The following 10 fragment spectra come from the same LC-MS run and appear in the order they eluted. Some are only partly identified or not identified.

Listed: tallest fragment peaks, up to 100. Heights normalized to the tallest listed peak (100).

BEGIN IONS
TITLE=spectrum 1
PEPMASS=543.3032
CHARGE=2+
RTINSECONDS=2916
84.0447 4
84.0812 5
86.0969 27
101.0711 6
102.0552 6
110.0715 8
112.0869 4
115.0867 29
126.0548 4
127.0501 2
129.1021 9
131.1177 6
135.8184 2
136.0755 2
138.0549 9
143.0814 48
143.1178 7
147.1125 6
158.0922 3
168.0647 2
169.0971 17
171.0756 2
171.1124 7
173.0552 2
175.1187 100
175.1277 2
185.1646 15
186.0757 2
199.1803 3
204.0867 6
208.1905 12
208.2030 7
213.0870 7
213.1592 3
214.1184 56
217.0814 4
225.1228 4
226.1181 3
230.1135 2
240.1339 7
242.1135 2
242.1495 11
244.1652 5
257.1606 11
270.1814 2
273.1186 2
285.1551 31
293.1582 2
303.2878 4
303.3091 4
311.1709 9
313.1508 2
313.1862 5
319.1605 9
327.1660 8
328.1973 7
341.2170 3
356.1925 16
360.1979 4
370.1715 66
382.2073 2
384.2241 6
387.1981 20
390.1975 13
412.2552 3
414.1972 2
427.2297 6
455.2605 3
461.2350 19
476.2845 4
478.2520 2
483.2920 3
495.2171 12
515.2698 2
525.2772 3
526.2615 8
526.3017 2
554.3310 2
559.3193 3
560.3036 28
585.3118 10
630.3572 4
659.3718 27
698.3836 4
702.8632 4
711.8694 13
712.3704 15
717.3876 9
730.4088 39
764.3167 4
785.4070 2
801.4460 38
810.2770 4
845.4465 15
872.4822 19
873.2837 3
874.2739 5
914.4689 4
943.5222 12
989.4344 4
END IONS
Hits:
  AAAAAAVVAAGDK - 99%
Elemental formula: C46H80N14O16 | Bonds covered: 10 of 12 | Observed mass: 1084.592 Da
Annotated peaks: 214.1184 -> b3, 143.0814 -> b2, 730.4088 -> y8, 801.4460 -> y9, 285.1551 -> b4, 115.0867 -> a2, 560.3036 -> y6, 659.3718 -> y7, 872.4822 -> y10, 461.2350 -> y5, 356.1925 -> b5, 390.1975 -> y4, 943.5222 -> y11, 242.1495 -> int. AAV, 257.1606 -> a4, 319.1605 -> y3, 129.1021 -> y1-H2O, 328.1973 -> a5, 427.2297 -> b6, 147.1125 -> y1, 84.0812 -> immonium K-NH3, 313.1862 -> int. AAAV, 341.2170 -> int. AAVV, 270.1814 -> int. AVV, 526.3017 -> b7

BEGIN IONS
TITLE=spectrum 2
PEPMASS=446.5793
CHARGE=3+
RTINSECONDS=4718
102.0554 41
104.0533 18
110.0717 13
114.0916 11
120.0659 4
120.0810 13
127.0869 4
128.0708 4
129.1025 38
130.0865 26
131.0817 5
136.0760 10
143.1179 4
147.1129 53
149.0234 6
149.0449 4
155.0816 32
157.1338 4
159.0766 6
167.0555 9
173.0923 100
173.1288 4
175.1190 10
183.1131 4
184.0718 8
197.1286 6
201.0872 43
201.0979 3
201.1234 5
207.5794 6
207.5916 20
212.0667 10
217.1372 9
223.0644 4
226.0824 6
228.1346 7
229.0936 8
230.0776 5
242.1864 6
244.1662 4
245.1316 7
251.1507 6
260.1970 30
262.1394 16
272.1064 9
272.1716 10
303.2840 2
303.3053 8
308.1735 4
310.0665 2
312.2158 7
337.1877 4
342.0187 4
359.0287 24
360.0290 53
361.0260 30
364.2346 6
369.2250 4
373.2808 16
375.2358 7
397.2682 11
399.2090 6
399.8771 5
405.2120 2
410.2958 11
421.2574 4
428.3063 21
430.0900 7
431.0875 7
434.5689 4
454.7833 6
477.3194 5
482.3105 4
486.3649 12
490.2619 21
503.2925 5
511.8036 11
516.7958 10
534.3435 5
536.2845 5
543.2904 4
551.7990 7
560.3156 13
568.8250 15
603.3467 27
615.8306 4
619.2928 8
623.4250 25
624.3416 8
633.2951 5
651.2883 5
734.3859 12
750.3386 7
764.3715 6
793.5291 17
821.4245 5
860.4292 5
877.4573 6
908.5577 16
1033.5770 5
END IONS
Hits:
  AENNDGIHIILK picked at isotope +1 - 99%
Elemental formula: C58H97N17O19 | Bonds covered: 9 of 11 | Observed mass: 1336.716 Da (M+1 peak)
Annotated peaks: 173.0923 -> a2, 147.1129 -> y1, 201.0872 -> b2, 102.0554 -> immonium E, 129.1025 -> y1-H2O, 260.1970 -> y2, 130.0865 -> y1-NH3, 623.4250 -> y5, 793.5291 -> y7, 908.5577 -> y8, 373.2808 -> y3, 568.8250 -> y10++, 560.3156 -> y10-NH3++, 110.0717 -> immonium H, 486.3649 -> y4, 397.2682 -> y7++, 511.8036 -> y9++, 624.3416 -> y11-H2O++, 312.2158 -> y5++, 454.7833 -> y8++, 364.2346 -> int. IHI, 242.1864 -> y2-H2O, 503.2925 -> y9-NH3++, 477.3194 -> int. IHII, 421.2574 -> int. GIHI, 308.1735 -> int. GIH

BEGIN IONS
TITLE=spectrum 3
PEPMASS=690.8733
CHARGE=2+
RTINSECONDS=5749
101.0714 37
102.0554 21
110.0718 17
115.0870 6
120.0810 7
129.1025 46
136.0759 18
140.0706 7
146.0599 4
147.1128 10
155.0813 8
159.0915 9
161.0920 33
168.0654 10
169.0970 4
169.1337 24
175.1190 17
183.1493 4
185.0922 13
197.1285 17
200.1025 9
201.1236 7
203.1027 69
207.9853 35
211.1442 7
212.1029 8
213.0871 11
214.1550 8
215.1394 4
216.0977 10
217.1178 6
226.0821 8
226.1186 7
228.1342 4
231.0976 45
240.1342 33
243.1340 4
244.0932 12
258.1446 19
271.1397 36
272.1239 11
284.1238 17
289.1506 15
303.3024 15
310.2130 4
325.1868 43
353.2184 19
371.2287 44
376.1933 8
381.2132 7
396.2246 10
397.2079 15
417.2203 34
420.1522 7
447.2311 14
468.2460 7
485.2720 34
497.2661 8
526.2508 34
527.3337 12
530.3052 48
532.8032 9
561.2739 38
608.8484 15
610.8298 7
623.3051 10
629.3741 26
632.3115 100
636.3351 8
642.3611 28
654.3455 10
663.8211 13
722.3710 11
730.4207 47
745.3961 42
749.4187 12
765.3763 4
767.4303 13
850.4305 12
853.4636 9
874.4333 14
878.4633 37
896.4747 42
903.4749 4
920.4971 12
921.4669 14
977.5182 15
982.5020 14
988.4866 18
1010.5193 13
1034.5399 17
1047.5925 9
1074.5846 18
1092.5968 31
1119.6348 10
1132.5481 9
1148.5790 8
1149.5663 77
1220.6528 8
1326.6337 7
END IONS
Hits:
  EKLPGELEPVQAA - 99%
Elemental formula: C61H101N15O21 | Bonds covered: 8 of 12 | Observed mass: 1379.732 Da
Annotated peaks: 371.2287 -> b3, 325.1868 -> int. PVQ, 896.4747 -> b8, 878.4633 -> b8-H2O, 101.0714 -> immonium Q, 271.1397 -> y3-H2O, 485.2720 -> y5, 526.2508 -> int. PGELE, 240.1342 -> b2-H2O, 161.0920 -> y2, 1092.5968 -> b10, 102.0554 -> a1, 353.2184 -> b3-H2O, 258.1446 -> b2, 1074.5846 -> b10-H2O, 284.1238 -> int. PGE, 397.2079 -> int. LPGE, 289.1506 -> y3, 767.4303 -> b7, 1010.5193 -> y10, 749.4187 -> b7-H2O, 272.1239 -> y3-NH3, 623.3051 -> int. PGELEP, 654.3455 -> b6, 396.2246 -> int. PVQA, 497.2661 -> b9++, 1220.6528 -> b11, 636.3351 -> b6-H2O, 610.8298 -> b11++, 468.2460 -> y5-NH3

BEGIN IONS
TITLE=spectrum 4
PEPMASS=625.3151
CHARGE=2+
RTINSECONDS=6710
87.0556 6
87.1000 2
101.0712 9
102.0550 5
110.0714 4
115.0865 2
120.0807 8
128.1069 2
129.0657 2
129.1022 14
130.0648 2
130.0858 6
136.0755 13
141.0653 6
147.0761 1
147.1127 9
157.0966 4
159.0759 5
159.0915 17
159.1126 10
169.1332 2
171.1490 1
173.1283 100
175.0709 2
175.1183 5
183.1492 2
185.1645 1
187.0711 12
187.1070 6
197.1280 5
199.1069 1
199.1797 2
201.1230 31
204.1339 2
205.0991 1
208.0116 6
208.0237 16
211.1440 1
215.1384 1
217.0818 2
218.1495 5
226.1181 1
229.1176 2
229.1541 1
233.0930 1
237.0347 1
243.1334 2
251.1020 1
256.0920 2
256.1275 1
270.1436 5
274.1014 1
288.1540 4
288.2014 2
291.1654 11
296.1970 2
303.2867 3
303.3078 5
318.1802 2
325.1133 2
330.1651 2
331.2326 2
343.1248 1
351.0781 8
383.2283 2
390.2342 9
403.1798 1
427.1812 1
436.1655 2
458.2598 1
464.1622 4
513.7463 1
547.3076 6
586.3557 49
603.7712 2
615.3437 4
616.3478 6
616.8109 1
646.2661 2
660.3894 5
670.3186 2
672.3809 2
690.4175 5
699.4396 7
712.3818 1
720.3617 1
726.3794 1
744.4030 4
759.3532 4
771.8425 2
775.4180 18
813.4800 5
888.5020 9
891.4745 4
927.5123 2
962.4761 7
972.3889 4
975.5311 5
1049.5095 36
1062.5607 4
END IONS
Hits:
  TVSC[+45.9877]NIPVVSGK - 99%
Elemental formula: C52H92N14O17S2 | Bonds covered: 9 of 11 | Observed mass: 1248.616 Da
Annotated peaks: 173.1283 -> a2, 586.3557 -> y6, 1049.5095 -> y10, 201.1230 -> b2, 129.1022 -> y1-H2O, 291.1654 -> y3, 147.1127 -> y1, 390.2342 -> y4, 351.0781 -> int. SC[+45.9877]N, 962.4761 -> y9, 699.4396 -> y7, 130.0858 -> y1-NH3, 87.0556 -> immonium N, 187.1070 -> y2-NH3, 813.4800 -> y8, 270.1436 -> b3-H2O, 197.1280 -> int. PV, 464.1622 -> int. SC[+45.9877]NI, 288.1540 -> b3, 204.1339 -> y2, 296.1970 -> int. PVV, 383.2283 -> int. PVVS, 169.1332 -> int. PV-CO, 183.1492 -> int. IP-CO, 646.2661 -> b6-H2O, 211.1440 -> int. IP, 237.0347 -> int. SC[+45.9877]

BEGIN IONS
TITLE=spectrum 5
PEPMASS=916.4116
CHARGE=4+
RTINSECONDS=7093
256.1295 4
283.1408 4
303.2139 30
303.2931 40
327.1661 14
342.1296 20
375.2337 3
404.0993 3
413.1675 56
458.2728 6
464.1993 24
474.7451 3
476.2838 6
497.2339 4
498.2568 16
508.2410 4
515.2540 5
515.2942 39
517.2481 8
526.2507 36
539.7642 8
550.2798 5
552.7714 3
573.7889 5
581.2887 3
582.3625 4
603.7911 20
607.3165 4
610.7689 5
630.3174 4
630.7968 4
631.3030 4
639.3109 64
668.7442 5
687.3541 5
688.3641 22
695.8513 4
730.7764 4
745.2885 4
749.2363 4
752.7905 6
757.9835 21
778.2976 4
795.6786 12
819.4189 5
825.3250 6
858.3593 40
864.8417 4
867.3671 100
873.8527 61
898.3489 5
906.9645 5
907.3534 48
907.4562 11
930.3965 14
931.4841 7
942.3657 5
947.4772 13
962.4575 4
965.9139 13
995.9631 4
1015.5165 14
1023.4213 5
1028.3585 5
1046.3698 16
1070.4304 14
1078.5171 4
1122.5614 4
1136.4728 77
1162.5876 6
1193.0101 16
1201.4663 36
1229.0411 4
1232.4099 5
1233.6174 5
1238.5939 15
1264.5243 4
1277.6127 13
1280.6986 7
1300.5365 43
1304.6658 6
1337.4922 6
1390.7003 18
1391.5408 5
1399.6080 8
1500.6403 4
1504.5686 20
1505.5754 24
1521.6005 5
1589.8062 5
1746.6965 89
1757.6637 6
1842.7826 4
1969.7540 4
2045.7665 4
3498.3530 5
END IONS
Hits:
  MLPHAP[+15.9949]GVQMQAIPEDAIPEESGDEDEEDPDKR picked at isotope +1 - 95%
Elemental formula: C152H237N41O60S2 | Bonds covered: 15 of 32 | Observed mass: 3661.617 Da (M+1 peak)
Annotated peaks: 1746.6965 -> y15, 1136.4728 -> y20++, 639.3109 -> b12++, 873.8527 -> y15++, 413.1675 -> int. PEDA, 515.2942 -> y4, 526.2507 -> int. PEDAI, 303.2139 -> y2, 757.9835 -> y20+++, 342.1296 -> int. PED, 603.7911 -> b11++, 1390.7003 -> b13, 1193.0101 -> y21++, 930.3965 -> y16++, 965.9139 -> y17++, 947.4772 -> b9, 1277.6127 -> b12, 795.6786 -> y21+++, 539.7642 -> b10++, 825.3250 -> y14++, 1023.4213 -> y18++, 550.2798 -> b5, 819.4189 -> b8, 631.3030 -> b12-NH3++ iso1, 695.8513 -> b13++, 1078.5171 -> b10, 630.3174 -> y5, 630.7968 -> b12-NH3++, 864.8417 -> y15-H2O++

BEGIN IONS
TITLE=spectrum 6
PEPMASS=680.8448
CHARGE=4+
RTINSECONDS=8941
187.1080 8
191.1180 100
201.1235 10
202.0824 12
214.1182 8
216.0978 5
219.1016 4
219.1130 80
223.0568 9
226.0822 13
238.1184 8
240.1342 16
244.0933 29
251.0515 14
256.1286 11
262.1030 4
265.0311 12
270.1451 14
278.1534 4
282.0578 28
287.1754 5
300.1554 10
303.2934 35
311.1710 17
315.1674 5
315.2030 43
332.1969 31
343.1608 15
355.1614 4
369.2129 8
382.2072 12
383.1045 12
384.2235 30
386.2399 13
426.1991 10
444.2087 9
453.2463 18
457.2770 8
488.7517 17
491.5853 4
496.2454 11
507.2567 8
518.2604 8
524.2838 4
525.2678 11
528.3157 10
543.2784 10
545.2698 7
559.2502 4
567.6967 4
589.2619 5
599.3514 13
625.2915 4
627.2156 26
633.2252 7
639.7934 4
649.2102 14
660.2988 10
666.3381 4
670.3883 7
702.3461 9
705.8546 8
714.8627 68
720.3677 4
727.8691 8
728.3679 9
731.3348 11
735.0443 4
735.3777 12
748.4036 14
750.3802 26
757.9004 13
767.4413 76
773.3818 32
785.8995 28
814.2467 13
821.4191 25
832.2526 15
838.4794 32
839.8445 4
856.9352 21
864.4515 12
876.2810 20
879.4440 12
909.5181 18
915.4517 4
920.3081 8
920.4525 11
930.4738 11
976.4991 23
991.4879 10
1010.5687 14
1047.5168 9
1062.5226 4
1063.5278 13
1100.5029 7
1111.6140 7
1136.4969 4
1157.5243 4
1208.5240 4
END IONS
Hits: unknown
Observed mass: 2719.350 Da

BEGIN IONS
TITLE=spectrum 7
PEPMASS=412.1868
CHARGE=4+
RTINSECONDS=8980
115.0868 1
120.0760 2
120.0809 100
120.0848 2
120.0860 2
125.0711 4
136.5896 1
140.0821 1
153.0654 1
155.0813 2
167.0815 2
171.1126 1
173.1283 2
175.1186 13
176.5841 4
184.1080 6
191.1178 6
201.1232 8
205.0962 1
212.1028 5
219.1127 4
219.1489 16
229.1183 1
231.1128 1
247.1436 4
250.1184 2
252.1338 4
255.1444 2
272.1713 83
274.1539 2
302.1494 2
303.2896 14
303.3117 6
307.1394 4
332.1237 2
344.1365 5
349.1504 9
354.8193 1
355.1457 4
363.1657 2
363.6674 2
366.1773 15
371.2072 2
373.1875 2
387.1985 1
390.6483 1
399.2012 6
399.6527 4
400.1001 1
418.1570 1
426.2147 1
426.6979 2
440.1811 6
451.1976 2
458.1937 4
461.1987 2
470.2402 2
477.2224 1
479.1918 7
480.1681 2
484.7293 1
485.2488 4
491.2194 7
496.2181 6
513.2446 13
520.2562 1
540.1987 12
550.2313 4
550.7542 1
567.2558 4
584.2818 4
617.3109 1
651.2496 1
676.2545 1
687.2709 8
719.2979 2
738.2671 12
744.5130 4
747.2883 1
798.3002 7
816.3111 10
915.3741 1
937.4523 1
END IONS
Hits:
  NPPGFAFVEFEDPR with an aluminium ion in place of three protons (+23.958 Da); the site is not settled - 90%
Observed mass: 1644.718 Da
Annotated peaks: 120.0809 -> immonium F, 272.1713 -> y2, 219.1489 -> int. FV-CO, 366.1773 -> b4, 513.2446 -> b5, 175.1186 -> y1, 540.1987 -> y4, 816.3111 -> y6, 349.1504 -> b4-NH3, 687.2709 -> y5, 201.1232 -> int. VE-CO, 798.3002 -> y6-H2O, 496.2181 -> b5-NH3, 191.1178 -> int. FA-CO, 399.2012 -> int. PPGF, 184.1080 -> a2, 344.1365 -> y5++, 212.1028 -> b2, 399.6527 -> y6-H2O++, 247.1436 -> int. FV, 485.2488 -> a5, 252.1338 -> int. PPG, 219.1127 -> int. FA, 458.1937 -> y7++, 584.2818 -> b6, 470.2402 -> int. PPGFA, 373.1875 -> int. PGFA, 302.1494 -> int. PGF, 255.1444 -> y2-NH3, 155.0813 -> int. PG, 617.3109 -> int. PPGFAF, 387.1985 -> y3, 520.2562 -> int. PGFAF, 915.3741 -> y7, 136.5896 -> y2++, 205.0962 -> int. GF, 229.1183 -> int. VE

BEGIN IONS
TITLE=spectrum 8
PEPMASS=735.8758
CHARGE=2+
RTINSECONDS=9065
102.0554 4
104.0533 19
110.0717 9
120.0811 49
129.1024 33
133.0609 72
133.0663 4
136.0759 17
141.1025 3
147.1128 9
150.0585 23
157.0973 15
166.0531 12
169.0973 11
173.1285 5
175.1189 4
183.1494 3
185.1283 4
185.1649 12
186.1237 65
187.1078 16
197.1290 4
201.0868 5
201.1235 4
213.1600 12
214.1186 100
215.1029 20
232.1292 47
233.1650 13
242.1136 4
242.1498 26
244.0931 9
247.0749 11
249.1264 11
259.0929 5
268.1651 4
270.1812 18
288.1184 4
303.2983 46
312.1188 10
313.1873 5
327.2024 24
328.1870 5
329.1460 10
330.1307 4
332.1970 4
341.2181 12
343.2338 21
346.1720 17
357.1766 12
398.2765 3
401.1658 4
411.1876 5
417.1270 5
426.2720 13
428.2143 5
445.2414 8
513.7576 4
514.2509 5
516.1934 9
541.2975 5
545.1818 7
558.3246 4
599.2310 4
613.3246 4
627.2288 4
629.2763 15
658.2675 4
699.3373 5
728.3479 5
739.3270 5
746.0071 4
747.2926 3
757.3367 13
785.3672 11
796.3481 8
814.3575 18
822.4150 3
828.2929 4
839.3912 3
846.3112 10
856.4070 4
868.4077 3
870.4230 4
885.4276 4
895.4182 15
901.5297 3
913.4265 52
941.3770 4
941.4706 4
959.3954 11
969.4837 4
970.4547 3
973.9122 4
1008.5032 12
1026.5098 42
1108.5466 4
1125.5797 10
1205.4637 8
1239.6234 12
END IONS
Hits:
  GVLQDGEDVLVNVN - 99%
Elemental formula: C62H103N17O24 | Bonds covered: 9 of 13 | Observed mass: 1469.737 Da
Annotated peaks: 214.1186 -> y2-H2O, 133.0609 -> y1, 913.4265 -> b9, 232.1292 -> y2, 1026.5098 -> b10, 129.1024 -> a2, 327.2024 -> int. LVN, 215.1029 -> y2-NH3, 270.1812 -> b3, 814.3575 -> b8, 346.1720 -> y3, 157.0973 -> b2, 895.4182 -> b9-H2O, 426.2720 -> int. VLVN, 1239.6234 -> b12, 1008.5032 -> b10-H2O, 341.2181 -> int. VLQ, 357.1766 -> int. LQD, 329.1460 -> y3-NH3, 1125.5797 -> b11, 445.2414 -> y4, 796.3481 -> b8-H2O, 699.3373 -> b7, 328.1870 -> int. DVL, 313.1873 -> int. VNV, 541.2975 -> y5-NH3, 417.1270 -> int. DGED, 428.2143 -> y4-NH3, 102.0554 -> immonium E, 558.3246 -> y5, 885.4276 -> a9, 401.1658 -> int. GEDV, 1108.5466 -> b11-NH3

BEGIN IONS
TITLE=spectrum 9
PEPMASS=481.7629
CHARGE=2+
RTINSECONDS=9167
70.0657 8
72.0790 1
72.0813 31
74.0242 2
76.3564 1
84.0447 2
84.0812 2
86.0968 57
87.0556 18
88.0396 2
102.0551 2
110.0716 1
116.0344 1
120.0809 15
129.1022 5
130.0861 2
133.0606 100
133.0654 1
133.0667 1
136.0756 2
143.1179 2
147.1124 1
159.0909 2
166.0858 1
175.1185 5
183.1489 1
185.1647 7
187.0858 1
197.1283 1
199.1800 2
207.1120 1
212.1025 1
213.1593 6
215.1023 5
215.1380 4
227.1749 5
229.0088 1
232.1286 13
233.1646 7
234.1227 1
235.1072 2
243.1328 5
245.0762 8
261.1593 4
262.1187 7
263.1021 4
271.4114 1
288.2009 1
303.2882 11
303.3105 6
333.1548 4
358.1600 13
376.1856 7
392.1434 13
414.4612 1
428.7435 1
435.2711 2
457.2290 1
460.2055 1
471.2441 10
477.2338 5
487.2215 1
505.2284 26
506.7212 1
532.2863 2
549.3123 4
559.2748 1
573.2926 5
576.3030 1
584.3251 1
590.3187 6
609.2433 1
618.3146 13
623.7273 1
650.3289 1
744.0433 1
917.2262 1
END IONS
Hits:
  IFDEILVN - 98%
Elemental formula: C45H71N9O14 | Bonds covered: 6 of 7 | Observed mass: 961.511 Da
Annotated peaks: 133.0606 -> y1, 86.0968 -> immonium L/I, 72.0813 -> immonium V, 505.2284 -> b4, 87.0556 -> immonium N, 120.0809 -> immonium F, 392.1434 -> int. FDE, 618.3146 -> b5, 358.1600 -> int. DEI, 232.1286 -> y2, 471.2441 -> int. DEIL, 245.0762 -> int. DE, 185.1647 -> int. LV-CO, 233.1646 -> a2, 376.1856 -> b3, 590.3187 -> a5, 213.1593 -> int. LV, 477.2338 -> a4, 243.1328 -> int. EI, 227.1749 -> int. IL, 215.1023 -> y2-NH3, 263.1021 -> int. FD, 215.1380 -> int. EI-CO, 261.1593 -> b2, 199.1800 -> int. IL-CO, 235.1072 -> int. FD-CO, 84.0447 -> immonium E-H2O, 102.0551 -> immonium E, 88.0396 -> immonium D, 116.0344 -> y1-NH3, 487.2215 -> b4-H2O

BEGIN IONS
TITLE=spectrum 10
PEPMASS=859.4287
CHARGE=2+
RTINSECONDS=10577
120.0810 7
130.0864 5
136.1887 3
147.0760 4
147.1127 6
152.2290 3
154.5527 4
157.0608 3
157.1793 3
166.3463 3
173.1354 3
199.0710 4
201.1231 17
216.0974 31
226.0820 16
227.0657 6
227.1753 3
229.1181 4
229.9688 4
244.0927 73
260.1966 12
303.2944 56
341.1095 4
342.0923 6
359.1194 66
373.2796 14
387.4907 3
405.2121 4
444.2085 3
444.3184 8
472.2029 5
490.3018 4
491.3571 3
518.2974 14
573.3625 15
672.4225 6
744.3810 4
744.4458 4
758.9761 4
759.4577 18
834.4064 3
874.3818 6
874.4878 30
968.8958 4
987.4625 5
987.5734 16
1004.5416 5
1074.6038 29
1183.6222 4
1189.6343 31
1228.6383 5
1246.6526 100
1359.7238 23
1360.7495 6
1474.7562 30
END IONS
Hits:
  NEDLGDSLDSVEALLK - 99%
Elemental formula: C72H120N18O30 | Bonds covered: 14 of 15 | Observed mass: 1716.843 Da
Annotated peaks: 1246.6526 -> y12, 244.0927 -> b2, 359.1194 -> b3, 1189.6343 -> y11, 216.0974 -> a2, 1474.7562 -> y14, 874.4878 -> y8, 1074.6038 -> y10, 1359.7238 -> y13, 759.4577 -> y7, 201.1231 -> int. SL, 226.0820 -> b2-H2O, 987.5734 -> y9, 573.3625 -> y5, 373.2796 -> y3, 260.1966 -> y2, 444.3184 -> y4, 227.0657 -> b2-NH3, 342.0923 -> b3-NH3, 672.4225 -> y6, 147.1127 -> y1, 472.2029 -> b4, 1228.6383 -> y12-H2O, 130.0864 -> y1-NH3, 341.1095 -> b3-H2O, 229.1181 -> int. DL, 227.1753 -> int. LL, 444.2085 -> a4

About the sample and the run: This one is from Mus musculus. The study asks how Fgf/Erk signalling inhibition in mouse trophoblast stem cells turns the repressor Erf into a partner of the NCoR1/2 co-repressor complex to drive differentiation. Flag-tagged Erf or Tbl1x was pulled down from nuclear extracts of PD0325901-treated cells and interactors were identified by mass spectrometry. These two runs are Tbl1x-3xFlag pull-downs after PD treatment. The sample: strain: TSGFP trophoblast stem cell line; material: trophoblast stem cells; genotype: Tbl1x-3xFlag overexpression; treatment: PD0325901; dose: 3 µM; extract: anti-FLAG co-immunoprecipitation of nuclear extract, on-bead digest; method: Q Exactive HF. Cleaved with trypsin. Fragmentation: HCD.